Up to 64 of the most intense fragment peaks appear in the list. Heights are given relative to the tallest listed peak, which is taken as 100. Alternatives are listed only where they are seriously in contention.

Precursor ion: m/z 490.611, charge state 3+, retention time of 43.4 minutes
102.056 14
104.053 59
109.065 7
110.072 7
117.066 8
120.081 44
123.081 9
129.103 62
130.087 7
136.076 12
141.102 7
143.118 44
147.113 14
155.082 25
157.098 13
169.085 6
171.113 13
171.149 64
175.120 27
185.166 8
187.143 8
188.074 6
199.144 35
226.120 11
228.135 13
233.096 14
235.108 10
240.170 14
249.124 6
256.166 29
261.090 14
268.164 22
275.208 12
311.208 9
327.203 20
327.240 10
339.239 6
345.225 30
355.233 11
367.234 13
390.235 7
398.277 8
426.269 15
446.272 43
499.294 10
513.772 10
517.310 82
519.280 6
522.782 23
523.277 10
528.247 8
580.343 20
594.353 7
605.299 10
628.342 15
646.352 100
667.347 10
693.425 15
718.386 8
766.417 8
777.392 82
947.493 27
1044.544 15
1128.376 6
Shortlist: {"VVGVAPGIMEATGLR": 0.99}
Mods: none
Elemental formula: C64H112N18O19S
Backbone bonds with an ion: 12 of 14
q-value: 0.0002
Fragment ions: immonium E = 102.056 | immonium M = 104.053 | internal-VG-CO = 129.103 | internal-VA-CO = 143.118 | internal-PG = 155.082 | internal-VG = 157.098 | internal-VA = 171.113 | a2 = 171.149 | y1 = 175.120 | b2 = 199.144 | internal-APG = 226.120 | internal-GVA = 228.135 | internal-ME-CO = 233.096 | b3 = 256.166 | internal-ME = 261.090 | internal-VAP = 268.164 | internal-VGVA = 327.203 | a4 = 327.240 | y3 = 345.225 | b4 = 355.233 | a5 = 398.277 | b5 = 426.269 | y4 = 446.272 | y5-H2O = 499.294 | y10-H2O++ = 513.772 | y5 = 517.310 | y10++ = 522.782 | internal-PGIME = 528.247 | b7 = 580.343 | y6-H2O = 628.342 | y6 = 646.352 | b8 = 693.425 | y7 = 777.392 | y9 = 947.493 | y10 = 1044.544

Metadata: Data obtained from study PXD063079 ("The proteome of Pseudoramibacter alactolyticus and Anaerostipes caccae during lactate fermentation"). Species listed for the study: Anaerostipes caccae and Pseudoramibacter alactolyticus. The sample: material: cells; time: mid-exponential phase. The proteins were cleaved with trypsin. Recorded with HCD fragmentation (instrument: Q Exactive).